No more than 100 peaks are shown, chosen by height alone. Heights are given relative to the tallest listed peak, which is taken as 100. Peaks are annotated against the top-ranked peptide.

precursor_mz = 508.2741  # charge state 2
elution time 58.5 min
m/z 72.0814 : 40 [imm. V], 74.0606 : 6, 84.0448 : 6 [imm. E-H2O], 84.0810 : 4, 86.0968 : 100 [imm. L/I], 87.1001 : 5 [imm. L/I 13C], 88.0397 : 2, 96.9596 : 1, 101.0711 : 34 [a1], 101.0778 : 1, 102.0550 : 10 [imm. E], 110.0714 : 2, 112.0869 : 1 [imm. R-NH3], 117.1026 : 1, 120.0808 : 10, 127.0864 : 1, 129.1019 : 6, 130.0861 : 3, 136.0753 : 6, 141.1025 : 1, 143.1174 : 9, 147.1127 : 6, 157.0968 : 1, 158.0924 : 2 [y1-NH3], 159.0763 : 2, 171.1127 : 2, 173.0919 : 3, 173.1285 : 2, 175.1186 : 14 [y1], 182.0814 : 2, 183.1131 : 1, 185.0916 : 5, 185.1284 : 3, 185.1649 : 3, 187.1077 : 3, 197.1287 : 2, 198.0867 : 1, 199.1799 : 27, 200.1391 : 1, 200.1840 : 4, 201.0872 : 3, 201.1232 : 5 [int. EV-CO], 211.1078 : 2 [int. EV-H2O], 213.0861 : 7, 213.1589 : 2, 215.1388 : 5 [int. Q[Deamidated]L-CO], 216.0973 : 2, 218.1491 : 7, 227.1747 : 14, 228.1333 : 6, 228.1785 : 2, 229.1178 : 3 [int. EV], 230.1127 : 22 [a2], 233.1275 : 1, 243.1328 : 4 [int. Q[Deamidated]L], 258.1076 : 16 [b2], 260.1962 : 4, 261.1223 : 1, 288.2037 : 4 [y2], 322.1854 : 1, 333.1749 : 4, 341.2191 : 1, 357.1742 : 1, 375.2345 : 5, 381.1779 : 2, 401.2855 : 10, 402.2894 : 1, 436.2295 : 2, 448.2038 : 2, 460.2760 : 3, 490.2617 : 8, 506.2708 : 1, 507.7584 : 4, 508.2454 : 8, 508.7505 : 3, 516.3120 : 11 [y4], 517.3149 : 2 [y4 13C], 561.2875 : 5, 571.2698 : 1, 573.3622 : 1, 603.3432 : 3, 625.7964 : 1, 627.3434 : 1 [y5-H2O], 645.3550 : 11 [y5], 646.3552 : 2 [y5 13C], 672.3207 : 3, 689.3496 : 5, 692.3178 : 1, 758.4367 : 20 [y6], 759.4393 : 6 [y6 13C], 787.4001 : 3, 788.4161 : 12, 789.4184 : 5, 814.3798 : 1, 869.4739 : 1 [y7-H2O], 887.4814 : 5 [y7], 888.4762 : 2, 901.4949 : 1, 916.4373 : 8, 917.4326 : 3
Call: QQ[Deamidated]LEVELR
P(correct): 0.95
Calculated mass: 1014.5346 Da | Mass error: -0.9 ppm

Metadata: The sample was taken from Homo sapiens. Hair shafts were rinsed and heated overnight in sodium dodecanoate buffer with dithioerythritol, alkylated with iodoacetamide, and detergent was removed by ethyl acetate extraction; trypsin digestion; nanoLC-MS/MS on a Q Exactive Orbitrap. Peptides were generated by digestion with trypsin. MS/MS on Q Exactive, fragmentation by HCD.